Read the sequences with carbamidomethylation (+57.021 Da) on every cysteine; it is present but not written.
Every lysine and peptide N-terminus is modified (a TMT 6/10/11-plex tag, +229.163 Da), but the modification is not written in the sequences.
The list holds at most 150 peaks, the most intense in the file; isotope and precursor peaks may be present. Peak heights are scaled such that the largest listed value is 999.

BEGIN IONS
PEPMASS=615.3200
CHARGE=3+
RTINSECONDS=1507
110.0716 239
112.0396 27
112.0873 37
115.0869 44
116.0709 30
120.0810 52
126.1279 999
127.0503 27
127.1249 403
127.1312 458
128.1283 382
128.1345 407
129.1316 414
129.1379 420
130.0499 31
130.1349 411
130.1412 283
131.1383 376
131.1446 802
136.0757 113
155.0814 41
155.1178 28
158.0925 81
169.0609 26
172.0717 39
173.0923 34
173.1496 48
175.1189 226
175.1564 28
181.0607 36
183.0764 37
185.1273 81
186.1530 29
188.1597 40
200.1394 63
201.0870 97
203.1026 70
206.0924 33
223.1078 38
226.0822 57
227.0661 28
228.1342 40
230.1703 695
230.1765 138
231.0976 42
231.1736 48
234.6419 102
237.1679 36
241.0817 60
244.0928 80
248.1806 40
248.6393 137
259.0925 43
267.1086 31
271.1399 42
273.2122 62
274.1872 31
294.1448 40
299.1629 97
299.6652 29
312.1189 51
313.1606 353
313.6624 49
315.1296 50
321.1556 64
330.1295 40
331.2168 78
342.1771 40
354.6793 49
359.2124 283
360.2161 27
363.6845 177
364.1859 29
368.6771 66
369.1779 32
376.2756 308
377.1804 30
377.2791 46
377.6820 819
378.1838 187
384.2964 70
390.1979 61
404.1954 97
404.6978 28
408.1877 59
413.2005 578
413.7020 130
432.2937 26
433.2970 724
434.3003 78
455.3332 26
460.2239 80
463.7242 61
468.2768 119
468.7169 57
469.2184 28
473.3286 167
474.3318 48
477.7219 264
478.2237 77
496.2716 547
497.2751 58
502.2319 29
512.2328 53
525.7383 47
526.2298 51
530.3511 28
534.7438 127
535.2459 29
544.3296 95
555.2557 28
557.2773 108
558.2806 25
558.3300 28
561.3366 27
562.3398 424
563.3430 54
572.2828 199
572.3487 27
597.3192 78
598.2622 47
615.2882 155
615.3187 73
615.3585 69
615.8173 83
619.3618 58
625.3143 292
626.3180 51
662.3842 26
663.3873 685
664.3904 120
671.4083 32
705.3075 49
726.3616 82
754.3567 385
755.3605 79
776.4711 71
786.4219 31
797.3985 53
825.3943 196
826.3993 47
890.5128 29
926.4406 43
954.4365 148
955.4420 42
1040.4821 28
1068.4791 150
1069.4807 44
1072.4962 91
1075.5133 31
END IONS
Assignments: y1 +K (376.28) | y2 +G (433.30) | y3 +E (562.34) | y4 +T (663.39) | y5 +I (776.47) | y6 +N (890.51) | b1 +E (359.21) | b2 +H (496.27) | b2^2+ (248.64) | b3 +E (625.31) | b3^2+ (313.16) | b4 +E (754.36) | b4^2+ (377.68) | b5 +A (825.39) | b5^2+ (413.20) | b6 +E (954.44) | b6^2+ (477.72) | b7 +N (1068.48) | b7^2+ (534.74) | y3-H2O (544.33) | b4-H2O^2+ (368.68) | b5-H2O^2+ (404.20) | b6-H2O^2+ (468.72) | b7-H2O^2+ (525.74) | b7-NH3^2+ (526.23) | a1 (331.22) | a2 (468.28) | a3 (597.32) | a4 (726.36) | a5 (797.40) | a6 (926.44) | a7 (1040.48) | parent^3+ (615.32) | internal EA-CO (173.09) | internal EA-H2O (183.08) | internal NI-CO (200.14) | internal EA (201.09) | internal TE-CO (203.10) | internal EN-H2O (226.08) | internal NI (228.13) | internal TE (231.10) | internal EE-H2O (241.08) | internal EN (244.09) | internal EE (259.09) | internal HE (267.11) | internal EEA-H2O (312.12) | internal AEN (315.13) | internal EEA (330.13) | immonium H (110.07) | cleaved tag (230.17) | tag reporter (126.13) | tag reporter (127.12) | tag reporter (127.13) | tag reporter (128.13) | tag reporter (128.13) | tag reporter (129.13) | tag reporter (129.14) | tag reporter (130.13) | tag reporter (130.14) | tag reporter (131.14) | tag reporter (131.14) | cleaved tag M+1 (231.17) | b3^2+ M+1 (313.66) | b1 M+1 (360.22) | b4-H2O^2+ M+1 (369.18) | y1 M+1 (377.28) | b4^2+ M+1 (378.18) | b5-H2O^2+ M+1 (404.70) | b5^2+ M+1 (413.70) | y2 M+1 (434.30) | b6-H2O^2+ M+1 (469.22) | b6^2+ M+1 (478.22) | b2 M+1 (497.28) | b7^2+ M+1 (535.25) | y3 M+1 (563.34) | b3 M+1 (626.32) | y4 M+1 (664.39) | b4 M+1 (755.36) | b5 M+1 (826.40) | b6 M+1 (955.44) | b7 M+1 (1069.48)
Best hit: EHEEAENITEGK, probability 0.99
Mass error: +0.9 ppm
Intensity explained: 80%
Protein: Solute carrier family 12 member 6 (SLC12A6, Q9UHW9)
Position in protein: 165-176
Neutral mass: 1842.938 Da

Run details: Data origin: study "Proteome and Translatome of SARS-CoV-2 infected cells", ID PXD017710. Sample origin: Homo sapiens. Human cells were infected with SARS-CoV-2 and their proteome and translatome were profiled at 2, 6, 10 and 24 hours after infection. Samples were multiplexed with TMT labelling, with a bridge channel of control sample, and the pooled multiplex was fractionated by high-pH reversed-phase chromatography. Conditions of this sample: run type: fraction series; material: cells; fraction: 1. Cleaved with trypsin. Fragmentation was carried out by HCD, with Q Exactive HF as the instrument.